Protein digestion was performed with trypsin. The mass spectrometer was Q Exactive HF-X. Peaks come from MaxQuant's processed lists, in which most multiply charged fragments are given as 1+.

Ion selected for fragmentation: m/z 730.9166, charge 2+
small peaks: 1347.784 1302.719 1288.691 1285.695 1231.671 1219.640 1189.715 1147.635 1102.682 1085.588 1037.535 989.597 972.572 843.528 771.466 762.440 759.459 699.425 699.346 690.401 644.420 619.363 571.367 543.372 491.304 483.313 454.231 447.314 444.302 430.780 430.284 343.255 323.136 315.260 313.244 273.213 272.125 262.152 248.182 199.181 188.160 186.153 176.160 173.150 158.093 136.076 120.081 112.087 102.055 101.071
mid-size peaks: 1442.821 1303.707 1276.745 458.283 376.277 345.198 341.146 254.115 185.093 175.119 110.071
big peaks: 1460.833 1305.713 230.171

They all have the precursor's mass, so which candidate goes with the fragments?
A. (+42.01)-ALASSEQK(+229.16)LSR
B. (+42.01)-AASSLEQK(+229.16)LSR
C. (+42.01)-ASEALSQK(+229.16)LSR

Option: B; peptide: (+42.01)-AASSLEQK(+229.16)LSR.

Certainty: almost certain, 99%
Peak identities: y1 (175.119), y2 (262.152), y5^2 (430.780), y6 (989.597), y7 (1102.682), y8 (1189.715), y9 (1276.745), y10 (1347.784), b2 (185.093), b3 (272.125), y1-NH3 (158.093), y5-NH3 (843.528), y6-NH3 (972.572), b3-H2O (254.115), b4-H2O (341.146), b5-H2O (454.231), prec (1460.833), imm(Q) (101.071), imm(E) (102.055), imm(R-NH3) (112.087), intact tag (230.171)